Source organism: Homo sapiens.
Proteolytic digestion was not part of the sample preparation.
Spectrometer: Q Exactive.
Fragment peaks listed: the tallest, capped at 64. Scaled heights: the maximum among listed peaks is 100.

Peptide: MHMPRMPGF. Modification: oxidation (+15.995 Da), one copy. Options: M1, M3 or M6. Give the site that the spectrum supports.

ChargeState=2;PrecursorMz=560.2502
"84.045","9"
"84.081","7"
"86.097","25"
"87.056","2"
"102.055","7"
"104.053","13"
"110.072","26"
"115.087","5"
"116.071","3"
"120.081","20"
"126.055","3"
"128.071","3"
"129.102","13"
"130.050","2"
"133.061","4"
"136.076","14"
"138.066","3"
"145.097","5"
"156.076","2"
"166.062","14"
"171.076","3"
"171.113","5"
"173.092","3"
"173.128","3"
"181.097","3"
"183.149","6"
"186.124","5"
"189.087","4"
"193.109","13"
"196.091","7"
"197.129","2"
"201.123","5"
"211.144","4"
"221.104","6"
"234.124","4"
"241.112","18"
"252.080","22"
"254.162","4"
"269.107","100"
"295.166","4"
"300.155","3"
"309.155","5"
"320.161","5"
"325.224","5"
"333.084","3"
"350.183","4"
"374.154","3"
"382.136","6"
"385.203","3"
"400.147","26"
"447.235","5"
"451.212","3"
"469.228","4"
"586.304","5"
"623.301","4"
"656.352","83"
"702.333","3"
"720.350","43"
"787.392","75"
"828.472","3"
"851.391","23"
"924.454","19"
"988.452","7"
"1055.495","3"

The modification is assigned to M6: MHMPRM(ox)PGF. Supporting ion data: b3 at 400.147, y5 at 623.301 and y6 at 720.350. Fit: M6, not M3. Compatible with b2 at 269.107, b3 at 400.147 and y6 at 720.350: M6. Not compatible: M1.

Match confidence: near certain, 99%
Identified fragments: 104.053 imm M, 110.072 imm H, 120.081 imm F, 241.112 a2, 269.107 b2, 320.161 y3, 382.136 b3-18, 385.203 internal-MPR, 400.147 b3, 623.301 y5, 656.352 y6-64, 720.350 y6, 787.392 y7-64, 851.391 y7, 924.454 y8-64, 988.452 y8